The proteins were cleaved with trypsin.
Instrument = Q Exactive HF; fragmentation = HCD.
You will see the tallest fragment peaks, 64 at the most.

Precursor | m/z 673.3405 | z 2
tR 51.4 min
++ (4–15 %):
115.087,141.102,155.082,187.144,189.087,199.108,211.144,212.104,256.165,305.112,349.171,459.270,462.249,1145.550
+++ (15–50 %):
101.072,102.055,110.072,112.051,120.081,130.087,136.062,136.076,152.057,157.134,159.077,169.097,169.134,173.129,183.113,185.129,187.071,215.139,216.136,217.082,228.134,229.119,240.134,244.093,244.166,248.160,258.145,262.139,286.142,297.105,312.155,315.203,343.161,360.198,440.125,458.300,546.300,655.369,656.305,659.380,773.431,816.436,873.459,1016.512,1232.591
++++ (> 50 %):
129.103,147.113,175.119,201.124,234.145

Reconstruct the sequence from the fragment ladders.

With a charge of 2+, the precursor at m/z 673.3405 amounts to 1344.666 Da as a neutral molecule.

y ladder, read from the C-terminal end, beginning with water plus a proton (19.018):
y1 175.119: +156.101 = R
y3 360.198: +185.079 = a gap, perhaps A + N, or G + Q
y4 459.270: +99.072 = V
y5 546.300: +87.030 = S
y6 659.380: +113.080 = L/I
y7 773.431: +114.051 = N
y? 1016.512: +243.081 = a gap, perhaps D + Q, or E + N, or G + W
y? 1145.550: +129.038 = E
y? 1232.591: +87.041 = S
Delta mass, final y ion to intact peptide (MH+): 113.08 = L/I

That gives LSE{243.081}NLSV{185.079}R; these steps do not settle the rest. Mass does not tell L from I, so L stands for either.

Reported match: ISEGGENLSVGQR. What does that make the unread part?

GGE weighs 243.086, for the gap of 243.081.
GQ weighs 185.080, for the gap of 185.079.
The whole peptide comes to 1344.663 Da, against 1344.666 measured.

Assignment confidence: confident
Peak annotations: imm. Q (101.072) | imm. E (102.055) | a2 (173.129) | y1 (175.119) | b2-H2O (183.113) | b2 (201.124) | int(EGG) (244.093) | b3-H2O (312.155) | y3 (360.198) | y4 (459.270) | y5 (546.300) | y6 (659.380) | y7 (773.431) | y10 (1016.512) | y11 (1145.550) | y12 (1232.591)